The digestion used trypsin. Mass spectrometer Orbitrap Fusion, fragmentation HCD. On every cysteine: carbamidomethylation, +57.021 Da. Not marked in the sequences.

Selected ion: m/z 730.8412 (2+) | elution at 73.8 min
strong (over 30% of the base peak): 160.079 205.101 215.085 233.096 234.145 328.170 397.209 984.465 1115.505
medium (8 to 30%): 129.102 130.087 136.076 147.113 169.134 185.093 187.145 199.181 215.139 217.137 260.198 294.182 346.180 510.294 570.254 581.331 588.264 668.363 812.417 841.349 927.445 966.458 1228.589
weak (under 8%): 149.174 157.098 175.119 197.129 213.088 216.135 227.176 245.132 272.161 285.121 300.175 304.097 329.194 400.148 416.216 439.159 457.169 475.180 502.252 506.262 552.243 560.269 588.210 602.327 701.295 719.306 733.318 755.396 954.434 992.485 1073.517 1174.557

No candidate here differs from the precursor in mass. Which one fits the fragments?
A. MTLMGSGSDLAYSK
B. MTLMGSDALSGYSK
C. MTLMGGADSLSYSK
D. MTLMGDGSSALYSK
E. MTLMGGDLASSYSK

Candidate D. Matched ions (b and y): 10 for A, 9 for B, 9 for C, 14 for D and 10 for E.

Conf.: 99%
Peaks accounted for:
- 147.113: y1+
- 234.145: y2+
- 397.209: y3+
- 510.294: y4+
- 581.331: y5+
- 668.363: y6+
- 755.396: y7+
- 812.417: y8+
- 927.445: y9+
- 984.465: y10+
- 1115.505: y11+
- 1228.589: y12+
- 233.096: b2+
- 346.180: b3+
- 129.102: y1-H2O+
- 130.087: y1-NH3+
- 216.135: y2-H2O+
- 966.458: y10-H2O+
- 215.085: b2-H2O+
- 328.170: b3-H2O+
- 205.101: a2+
- 187.145: internal TL-CO
- 197.129: internal TL-H2O
- 215.139: internal TL
- 217.137: internal LM-CO
- 245.132: internal LM
- 272.161: internal SAL
- 304.097: internal MGD
- 136.076: immonium Y